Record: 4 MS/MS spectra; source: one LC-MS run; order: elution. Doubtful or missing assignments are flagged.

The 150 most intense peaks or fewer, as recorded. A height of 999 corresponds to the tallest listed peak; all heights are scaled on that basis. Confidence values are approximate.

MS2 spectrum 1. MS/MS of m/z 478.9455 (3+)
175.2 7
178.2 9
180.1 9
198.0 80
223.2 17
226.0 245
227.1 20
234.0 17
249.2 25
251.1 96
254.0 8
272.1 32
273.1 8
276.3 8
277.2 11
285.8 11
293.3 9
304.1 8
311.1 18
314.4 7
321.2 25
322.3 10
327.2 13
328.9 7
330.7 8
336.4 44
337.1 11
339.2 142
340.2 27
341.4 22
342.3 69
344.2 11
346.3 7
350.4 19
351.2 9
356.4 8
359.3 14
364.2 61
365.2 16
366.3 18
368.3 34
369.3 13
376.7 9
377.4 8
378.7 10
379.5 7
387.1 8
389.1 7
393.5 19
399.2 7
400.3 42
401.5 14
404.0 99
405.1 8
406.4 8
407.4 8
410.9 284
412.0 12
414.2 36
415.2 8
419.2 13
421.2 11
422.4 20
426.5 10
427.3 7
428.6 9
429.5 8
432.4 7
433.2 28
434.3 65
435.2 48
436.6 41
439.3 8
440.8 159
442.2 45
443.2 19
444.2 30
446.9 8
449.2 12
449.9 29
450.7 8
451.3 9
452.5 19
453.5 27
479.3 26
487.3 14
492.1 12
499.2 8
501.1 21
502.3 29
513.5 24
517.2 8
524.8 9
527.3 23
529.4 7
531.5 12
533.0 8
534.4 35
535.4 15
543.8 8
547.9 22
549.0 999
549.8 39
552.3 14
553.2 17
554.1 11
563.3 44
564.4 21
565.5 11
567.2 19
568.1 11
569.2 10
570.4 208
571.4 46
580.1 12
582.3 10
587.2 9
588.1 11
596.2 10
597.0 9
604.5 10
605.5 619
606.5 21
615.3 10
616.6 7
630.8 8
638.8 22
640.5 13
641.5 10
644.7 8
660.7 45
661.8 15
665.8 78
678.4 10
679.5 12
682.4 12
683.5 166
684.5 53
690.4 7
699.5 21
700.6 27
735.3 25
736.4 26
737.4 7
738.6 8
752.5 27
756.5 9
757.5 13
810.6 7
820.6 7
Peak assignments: 549.0 y9(2+); 605.5 y10(2+); 410.9 y7(2+); 226.0 b2; 570.4 y5; 683.5 y6; 339.2 b3; 404.0 y10(3+); 198.0 a2; 342.3 y6(2+); 684.5 y6 13C; 571.4 y5 13C; 400.3 y3; 272.1 y2; 502.3 b4; 433.2 b7(2+); 752.5 b6; 321.2 b3-H2O; 513.5 y4
ID: D(-h2o)QLYLHIGLKPR (prob. 85%)
Precursor error: +0.2 ppm
Explained intensity: 58%

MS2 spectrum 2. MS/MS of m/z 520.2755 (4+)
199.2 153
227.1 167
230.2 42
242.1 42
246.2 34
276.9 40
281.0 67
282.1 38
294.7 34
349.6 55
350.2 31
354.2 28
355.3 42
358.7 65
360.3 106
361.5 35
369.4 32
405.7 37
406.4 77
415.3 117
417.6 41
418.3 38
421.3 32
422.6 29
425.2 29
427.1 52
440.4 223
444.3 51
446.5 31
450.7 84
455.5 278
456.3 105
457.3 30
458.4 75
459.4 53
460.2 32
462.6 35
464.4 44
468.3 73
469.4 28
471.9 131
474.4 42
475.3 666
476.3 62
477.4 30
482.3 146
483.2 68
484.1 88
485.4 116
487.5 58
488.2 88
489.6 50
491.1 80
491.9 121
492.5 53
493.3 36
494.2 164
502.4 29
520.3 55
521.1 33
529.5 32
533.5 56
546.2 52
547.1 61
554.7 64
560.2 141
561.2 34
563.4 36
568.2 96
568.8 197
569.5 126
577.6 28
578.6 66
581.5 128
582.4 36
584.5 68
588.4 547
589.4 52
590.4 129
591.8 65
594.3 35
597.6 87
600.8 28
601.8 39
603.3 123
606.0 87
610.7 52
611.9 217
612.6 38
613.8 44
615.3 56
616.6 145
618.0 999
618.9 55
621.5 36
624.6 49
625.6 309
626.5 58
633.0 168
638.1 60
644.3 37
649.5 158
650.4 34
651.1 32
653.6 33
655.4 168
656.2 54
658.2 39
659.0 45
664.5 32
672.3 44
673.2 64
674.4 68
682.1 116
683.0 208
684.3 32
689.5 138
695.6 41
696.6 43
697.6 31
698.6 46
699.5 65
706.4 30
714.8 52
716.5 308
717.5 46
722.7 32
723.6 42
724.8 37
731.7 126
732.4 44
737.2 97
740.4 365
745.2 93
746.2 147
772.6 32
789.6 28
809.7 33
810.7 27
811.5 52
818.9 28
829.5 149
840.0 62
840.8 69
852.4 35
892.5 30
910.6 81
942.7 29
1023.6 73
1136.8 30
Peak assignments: -
ID: no peptide assigned

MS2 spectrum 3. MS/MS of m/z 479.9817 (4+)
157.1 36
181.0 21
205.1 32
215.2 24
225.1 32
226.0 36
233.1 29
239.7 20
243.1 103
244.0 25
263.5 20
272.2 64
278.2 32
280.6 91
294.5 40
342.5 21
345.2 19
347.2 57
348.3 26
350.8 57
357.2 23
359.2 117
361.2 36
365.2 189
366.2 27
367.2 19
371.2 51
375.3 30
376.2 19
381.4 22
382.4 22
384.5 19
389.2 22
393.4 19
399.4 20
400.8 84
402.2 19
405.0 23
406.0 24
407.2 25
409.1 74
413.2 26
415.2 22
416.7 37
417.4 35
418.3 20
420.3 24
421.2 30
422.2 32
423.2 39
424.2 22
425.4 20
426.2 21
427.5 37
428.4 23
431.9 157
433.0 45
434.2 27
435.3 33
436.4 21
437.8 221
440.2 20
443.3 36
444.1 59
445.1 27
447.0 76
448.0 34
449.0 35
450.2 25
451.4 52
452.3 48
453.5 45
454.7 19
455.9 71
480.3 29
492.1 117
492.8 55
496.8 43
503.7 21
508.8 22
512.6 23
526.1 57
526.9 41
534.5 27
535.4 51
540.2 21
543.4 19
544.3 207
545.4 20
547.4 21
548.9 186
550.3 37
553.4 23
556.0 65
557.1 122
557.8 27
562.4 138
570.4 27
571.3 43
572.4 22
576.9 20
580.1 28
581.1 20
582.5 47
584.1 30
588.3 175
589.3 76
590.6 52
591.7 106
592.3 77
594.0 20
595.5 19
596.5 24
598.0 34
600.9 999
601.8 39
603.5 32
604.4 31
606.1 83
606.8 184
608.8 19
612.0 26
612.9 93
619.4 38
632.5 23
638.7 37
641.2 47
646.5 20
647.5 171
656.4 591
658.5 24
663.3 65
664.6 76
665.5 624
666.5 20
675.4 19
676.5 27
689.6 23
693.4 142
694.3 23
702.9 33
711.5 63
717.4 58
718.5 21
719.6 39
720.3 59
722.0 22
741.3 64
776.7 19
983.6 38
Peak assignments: 600.9 y10(2+); 665.5 y11(2+); 656.4 b11(2+); 544.3 y9(2+); 365.2 y3; 548.9 b9(2+); 588.3 b5; 647.5 b11-H2O(2+); 693.4 y6; 492.1 b8(2+); 359.2 b6(2+); 612.9 b10(2+); 606.1 y5; 361.2 b3; 278.2 y2; 233.1 b2; 366.2 y3 13C; 694.3 y6 13C
ID: TMQNLEIELQSQLSMK with an aluminium ion in place of three protons (+23.958 Da) (unlocalised) (prob. 90%)

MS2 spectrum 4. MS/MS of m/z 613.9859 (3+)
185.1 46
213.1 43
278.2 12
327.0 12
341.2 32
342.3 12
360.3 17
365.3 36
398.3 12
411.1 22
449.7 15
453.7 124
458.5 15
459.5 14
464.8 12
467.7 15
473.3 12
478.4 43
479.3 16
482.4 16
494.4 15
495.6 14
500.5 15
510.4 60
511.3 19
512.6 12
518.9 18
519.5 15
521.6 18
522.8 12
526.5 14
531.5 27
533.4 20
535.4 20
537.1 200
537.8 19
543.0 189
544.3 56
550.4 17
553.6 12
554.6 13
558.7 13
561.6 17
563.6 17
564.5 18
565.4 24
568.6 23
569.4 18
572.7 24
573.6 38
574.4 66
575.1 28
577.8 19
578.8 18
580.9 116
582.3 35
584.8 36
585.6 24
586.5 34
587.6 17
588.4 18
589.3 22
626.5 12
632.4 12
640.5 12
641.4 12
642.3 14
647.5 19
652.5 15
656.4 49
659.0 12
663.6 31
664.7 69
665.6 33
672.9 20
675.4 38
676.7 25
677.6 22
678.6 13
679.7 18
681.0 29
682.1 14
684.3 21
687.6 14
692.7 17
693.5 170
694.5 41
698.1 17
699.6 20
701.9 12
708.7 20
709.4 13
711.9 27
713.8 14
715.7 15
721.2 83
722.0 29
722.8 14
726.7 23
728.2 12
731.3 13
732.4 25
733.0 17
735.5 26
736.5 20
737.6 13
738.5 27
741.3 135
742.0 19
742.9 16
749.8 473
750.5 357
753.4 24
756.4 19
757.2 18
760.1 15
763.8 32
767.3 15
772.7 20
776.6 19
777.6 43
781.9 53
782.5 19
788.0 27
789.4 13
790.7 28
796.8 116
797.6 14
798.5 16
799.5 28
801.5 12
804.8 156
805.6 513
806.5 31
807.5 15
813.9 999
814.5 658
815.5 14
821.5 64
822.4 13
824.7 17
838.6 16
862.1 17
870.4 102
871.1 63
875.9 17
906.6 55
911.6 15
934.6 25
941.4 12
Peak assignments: 814.5 y14(2+); 805.6 y14-H2O(2+); 750.5 y13(2+); 693.5 y6; 453.7 b8(2+); 821.5 y7; 871.1 y15(2+); 906.6 b8; 213.1 b2; 478.4 y4; 777.6 b7; 694.5 y6 13C; 365.3 y3; 341.2 b3; 934.6 y8; 479.3 y4 13C; 822.4 y7 13C
ID: VLQGLEIELQSQLSMK with an aluminium ion in place of three protons (+23.958 Da) (unlocalised) (prob. 90%)
Protein: Keratin, type I cytoskeletal 16 (KRT16, P08779)

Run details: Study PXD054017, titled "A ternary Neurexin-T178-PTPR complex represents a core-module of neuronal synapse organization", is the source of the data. The study covers Mus musculus and Rattus norvegicus. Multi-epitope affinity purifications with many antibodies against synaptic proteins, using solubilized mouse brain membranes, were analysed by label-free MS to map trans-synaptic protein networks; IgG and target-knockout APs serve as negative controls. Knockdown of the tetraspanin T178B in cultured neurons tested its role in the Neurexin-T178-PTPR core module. Brain or neuron membrane fractions solubilized in CL-91, affinity-purified, run briefly on SDS-PAGE, lanes cut in two sections, in-gel trypsin digest; nanoLC C18, acetic acid/acetonitrile gradient, Orbitrap Elite (CID top10) or Q Exactive HF-X (HCD top25), positive mode. Conditions of this sample: material: brain membrane fraction; genotype: HA-NLGN1 knock-in; treatment: affinity purification with anti-HA-NLGN1; method: Orbitrap Elite, CID top10. Digestion was done with trypsin. Expect fragment mass errors of up to 0.5 m/z.